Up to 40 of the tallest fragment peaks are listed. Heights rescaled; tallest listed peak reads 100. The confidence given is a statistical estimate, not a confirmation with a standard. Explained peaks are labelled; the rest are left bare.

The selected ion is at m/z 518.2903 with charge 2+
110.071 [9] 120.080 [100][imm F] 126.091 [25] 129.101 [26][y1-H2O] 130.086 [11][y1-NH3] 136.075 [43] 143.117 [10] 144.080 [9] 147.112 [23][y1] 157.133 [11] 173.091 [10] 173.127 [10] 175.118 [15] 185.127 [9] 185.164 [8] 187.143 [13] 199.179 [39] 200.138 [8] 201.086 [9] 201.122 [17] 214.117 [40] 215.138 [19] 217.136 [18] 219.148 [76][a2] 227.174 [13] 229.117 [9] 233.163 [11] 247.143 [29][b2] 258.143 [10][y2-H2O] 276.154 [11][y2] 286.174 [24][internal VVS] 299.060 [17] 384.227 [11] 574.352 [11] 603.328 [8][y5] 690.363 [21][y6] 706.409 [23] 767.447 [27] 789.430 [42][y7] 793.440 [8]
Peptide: FVVSVLDEK (confident)
Modifications: none; Calculated mass: 1034.5648 Da; Bonds covered: 5 of 8; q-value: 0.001; Precursor neutral mass: 1034.566 Da; Order taken from the database: F1-V2, V5-D7

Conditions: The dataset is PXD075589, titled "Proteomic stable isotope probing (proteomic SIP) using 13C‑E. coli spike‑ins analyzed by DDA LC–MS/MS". Fecal and culture pellets lysed in SDS/DTT with sonication, TCA/acetone precipitation, urea resolubilisation, iodoacetamide alkylation, FASP trypsin digestion, desalting; spike-in mixes analysed by nanoLC-MS/MS (XSelect CSH C18) on Orbitrap Fusion in DDA mode. Recorded for this sample: organism: mouse gut microbiome with Escherichia coli spike-in; material: feces peptides spiked with E. coli peptides; treatment: 13C-labeled E. coli peptide spike-in; dose: 50 atom% 13C. Proteolysis: trypsin. For these measurements the instrument was Orbitrap Fusion and fragmentation was done by HCD.